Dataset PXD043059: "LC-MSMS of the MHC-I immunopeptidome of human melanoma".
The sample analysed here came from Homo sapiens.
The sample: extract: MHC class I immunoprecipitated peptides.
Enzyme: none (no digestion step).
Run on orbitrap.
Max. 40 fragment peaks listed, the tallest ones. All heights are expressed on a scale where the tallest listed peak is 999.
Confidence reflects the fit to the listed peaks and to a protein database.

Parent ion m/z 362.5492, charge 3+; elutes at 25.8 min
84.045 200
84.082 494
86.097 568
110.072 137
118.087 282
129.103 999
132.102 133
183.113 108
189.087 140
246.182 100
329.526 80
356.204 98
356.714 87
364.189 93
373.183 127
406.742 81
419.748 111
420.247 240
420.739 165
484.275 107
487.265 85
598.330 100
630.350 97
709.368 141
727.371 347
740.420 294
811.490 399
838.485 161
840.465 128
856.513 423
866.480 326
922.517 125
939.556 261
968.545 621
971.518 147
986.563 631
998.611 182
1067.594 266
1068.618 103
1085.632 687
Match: SERPKEIKV
Confidence: 0.99
Alternatives: nothing close
Molecular formula: C47H84N14O15; Matched intensity: 44%; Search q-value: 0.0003; Residues the ladder does not order: E2-R3, P4-K5
Fragment assignments:
* 84.05 = E-H2O immonium
* 84.08 = K-NH3 immonium
* 86.10 = L/I immonium
* 118.09 = y1+
* 189.09 = a2+
* 246.18 = y2+
* 364.19 = b6++
* 373.18 = b3+
* 420.74 = b7++
* 598.33 = b5+
* 709.37 = b6-H2O+
* 727.37 = b6+
* 840.47 = b7+
* 968.55 = b8+
* 998.61 = y8+
* 1085.63 = precursor+